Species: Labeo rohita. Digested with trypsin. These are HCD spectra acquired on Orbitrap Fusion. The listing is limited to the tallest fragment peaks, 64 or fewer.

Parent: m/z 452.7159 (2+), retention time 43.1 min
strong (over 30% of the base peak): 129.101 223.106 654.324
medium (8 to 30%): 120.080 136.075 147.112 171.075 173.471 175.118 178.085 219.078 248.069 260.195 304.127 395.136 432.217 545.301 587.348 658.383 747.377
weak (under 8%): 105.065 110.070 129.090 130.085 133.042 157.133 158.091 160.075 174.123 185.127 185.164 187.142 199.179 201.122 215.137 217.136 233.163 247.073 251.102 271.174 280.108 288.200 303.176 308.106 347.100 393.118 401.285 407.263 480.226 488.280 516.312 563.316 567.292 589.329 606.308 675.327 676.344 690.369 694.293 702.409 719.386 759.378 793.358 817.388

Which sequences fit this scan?
SYSC(cam)FIK
Estimated confidence: 0.99

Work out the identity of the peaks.
147.112  y1
260.195  y2
407.263  y3
567.292  y4
654.324  y5
817.388  y6
251.102  b2
129.101  y1-H2O
130.085  y1-NH3
223.106  a2
248.069  internal SC(cam)
280.108  internal C(cam)F-CO
308.106  internal C(cam)F
395.136  internal SC(cam)F
120.080  Imm-F
133.042  Imm-C(cam)
136.075  Imm-Y

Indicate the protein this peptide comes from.
Upstream stimulatory factor 1 (H4Q32_002967, A0ABQ8MPD3), residues 157 to 163.

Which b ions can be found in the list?
b2.

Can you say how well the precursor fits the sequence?
With a calculated m/z of 452.7153, the error comes to +1.3 ppm.

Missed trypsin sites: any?
None were missed.